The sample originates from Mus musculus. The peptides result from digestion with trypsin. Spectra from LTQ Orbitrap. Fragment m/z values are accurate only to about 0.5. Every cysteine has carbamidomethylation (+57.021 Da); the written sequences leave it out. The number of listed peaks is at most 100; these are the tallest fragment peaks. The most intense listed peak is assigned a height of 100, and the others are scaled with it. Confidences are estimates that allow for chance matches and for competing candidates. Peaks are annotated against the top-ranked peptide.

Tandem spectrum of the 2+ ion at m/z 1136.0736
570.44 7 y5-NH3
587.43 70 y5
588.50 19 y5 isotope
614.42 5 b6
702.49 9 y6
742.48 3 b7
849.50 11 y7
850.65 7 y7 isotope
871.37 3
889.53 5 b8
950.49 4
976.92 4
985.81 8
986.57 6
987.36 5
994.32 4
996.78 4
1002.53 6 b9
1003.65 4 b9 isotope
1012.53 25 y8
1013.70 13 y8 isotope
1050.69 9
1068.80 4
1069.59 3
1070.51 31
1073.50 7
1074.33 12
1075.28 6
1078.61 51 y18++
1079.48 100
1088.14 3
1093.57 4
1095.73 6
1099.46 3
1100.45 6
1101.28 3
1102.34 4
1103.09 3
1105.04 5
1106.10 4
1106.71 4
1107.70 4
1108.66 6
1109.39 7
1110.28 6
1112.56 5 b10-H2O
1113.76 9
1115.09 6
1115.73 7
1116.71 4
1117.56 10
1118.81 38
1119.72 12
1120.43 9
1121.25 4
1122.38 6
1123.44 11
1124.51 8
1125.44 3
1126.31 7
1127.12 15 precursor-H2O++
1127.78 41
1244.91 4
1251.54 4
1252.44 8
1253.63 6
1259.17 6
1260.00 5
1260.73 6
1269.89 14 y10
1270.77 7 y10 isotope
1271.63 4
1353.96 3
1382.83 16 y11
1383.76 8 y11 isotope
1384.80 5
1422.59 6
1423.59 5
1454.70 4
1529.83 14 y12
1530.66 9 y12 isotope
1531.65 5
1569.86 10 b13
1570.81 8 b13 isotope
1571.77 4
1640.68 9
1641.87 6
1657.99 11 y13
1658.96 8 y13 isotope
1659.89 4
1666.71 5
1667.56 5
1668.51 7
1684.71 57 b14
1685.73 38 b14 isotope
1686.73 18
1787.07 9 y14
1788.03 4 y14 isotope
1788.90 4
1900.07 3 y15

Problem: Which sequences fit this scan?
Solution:
#1 DGKALEQFLQEYFDGNLKR 99%

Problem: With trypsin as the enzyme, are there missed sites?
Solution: missed=2; after K3 and K18.